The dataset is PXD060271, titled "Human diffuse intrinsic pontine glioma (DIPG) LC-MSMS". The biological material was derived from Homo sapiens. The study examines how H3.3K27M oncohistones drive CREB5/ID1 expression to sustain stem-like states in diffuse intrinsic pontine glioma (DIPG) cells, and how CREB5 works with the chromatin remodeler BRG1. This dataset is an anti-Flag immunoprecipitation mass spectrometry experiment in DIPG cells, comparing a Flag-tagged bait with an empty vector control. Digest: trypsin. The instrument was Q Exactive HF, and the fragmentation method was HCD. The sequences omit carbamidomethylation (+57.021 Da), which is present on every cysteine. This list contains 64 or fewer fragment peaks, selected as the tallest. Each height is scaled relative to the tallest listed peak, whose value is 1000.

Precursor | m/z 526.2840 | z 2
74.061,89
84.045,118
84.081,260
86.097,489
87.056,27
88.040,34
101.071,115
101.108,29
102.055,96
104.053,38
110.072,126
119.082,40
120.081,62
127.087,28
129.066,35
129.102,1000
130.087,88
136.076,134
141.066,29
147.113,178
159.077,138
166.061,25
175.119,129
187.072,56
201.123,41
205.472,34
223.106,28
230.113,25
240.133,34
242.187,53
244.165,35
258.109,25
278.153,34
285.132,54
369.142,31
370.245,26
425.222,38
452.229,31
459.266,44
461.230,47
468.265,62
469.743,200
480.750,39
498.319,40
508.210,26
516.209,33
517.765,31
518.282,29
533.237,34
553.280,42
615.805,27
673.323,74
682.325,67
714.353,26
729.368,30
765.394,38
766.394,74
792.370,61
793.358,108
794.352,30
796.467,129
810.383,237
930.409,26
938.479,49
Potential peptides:
1) IKQEQFMK (confidence 99%)
Chemical formula: C47H78N12O13S; Error: +0.2 ppm; Bond coverage: 7 of 7
Identified fragments: y1-18 129.102, immonium L/I 86.097, immonium K-17 84.081, y6 810.383, y7^2 469.743, y1 147.113, immonium E-18 84.045, immonium Q 101.071, y6-17 793.358, immonium E 102.055, y1-17 130.087, y5 682.325, immonium F 120.081, y6-18 792.370, b2 242.187, y7 938.479, y7-17^2 461.230, y4 553.280, immonium M 104.053, y3 425.222, internal QEQF 533.237, y2 278.153, immonium K 101.108, b3 370.245